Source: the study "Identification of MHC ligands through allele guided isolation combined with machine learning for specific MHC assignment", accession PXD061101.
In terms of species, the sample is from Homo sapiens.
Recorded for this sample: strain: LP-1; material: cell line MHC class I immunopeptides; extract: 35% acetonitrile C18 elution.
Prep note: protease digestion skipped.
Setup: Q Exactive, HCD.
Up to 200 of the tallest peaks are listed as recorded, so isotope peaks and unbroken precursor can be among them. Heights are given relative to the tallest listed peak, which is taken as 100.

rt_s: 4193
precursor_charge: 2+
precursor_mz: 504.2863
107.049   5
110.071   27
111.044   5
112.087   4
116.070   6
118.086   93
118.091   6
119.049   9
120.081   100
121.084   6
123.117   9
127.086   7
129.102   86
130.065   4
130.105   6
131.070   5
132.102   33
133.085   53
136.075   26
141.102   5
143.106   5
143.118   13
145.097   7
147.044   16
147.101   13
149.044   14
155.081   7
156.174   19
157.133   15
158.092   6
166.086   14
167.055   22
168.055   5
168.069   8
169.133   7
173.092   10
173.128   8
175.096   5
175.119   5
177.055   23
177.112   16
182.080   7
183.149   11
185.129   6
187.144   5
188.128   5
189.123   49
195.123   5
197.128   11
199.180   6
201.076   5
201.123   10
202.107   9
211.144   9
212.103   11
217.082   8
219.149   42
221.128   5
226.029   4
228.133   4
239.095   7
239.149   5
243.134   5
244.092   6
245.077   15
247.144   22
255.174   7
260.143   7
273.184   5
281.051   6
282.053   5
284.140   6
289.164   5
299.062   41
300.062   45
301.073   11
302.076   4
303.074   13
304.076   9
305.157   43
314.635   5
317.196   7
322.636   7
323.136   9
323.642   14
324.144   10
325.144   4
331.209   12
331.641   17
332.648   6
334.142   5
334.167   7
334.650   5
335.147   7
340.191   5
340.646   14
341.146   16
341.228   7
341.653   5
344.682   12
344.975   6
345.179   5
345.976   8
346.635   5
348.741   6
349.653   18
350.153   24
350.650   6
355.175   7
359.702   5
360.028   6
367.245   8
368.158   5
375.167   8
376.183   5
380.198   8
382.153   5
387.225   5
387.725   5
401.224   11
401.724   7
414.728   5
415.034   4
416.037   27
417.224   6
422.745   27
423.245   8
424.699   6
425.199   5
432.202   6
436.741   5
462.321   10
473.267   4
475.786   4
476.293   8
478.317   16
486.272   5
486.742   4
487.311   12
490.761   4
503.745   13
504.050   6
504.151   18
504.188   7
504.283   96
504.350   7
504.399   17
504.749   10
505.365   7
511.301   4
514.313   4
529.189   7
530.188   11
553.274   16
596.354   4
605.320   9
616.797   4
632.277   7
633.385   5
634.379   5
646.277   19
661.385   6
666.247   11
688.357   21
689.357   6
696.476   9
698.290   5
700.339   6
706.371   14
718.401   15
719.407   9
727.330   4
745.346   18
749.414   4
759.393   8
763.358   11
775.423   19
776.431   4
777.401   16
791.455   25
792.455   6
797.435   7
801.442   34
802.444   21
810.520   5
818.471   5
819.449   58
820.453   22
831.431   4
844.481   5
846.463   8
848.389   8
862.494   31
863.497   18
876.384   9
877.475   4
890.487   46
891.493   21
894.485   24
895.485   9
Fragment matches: 118.09 y1, 189.12 y2, 797.44 y7, 894.49 y8, 211.14 b2, 367.25 b3, 514.31 b4, 661.39 b5, 718.40 b6, 359.70 b6++, 819.45 b7, 890.49 b8, 801.44 b7-H2O, 401.22 b7-H2O++, 436.74 b8-H2O++, 183.15 a2, 633.39 a5, 791.46 a7, 862.49 a8, 504.28 prec++, 605.32 PRFFG internal, 706.37 PRFFGT internal, 112.09 imm R-NH3, 120.08 imm F, 121.08 imm F isotope, 401.72 b7-H2O++ isotope, 719.41 b6 isotope, 792.46 a7 isotope, 802.44 b7-H2O isotope, 820.45 b7 isotope, 863.50 a8 isotope, 891.49 b8 isotope, 895.49 y8 isotope
Potential peptides:
1. LPRFFGTAV - 99%
PTMs: none
Elemental formula: C49H74N12O11
Intensity explained: 31%
Cleavages seen: 8 of 8
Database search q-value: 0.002
Protein's organism: Homo sapiens
Observed mass: 1006.558 Da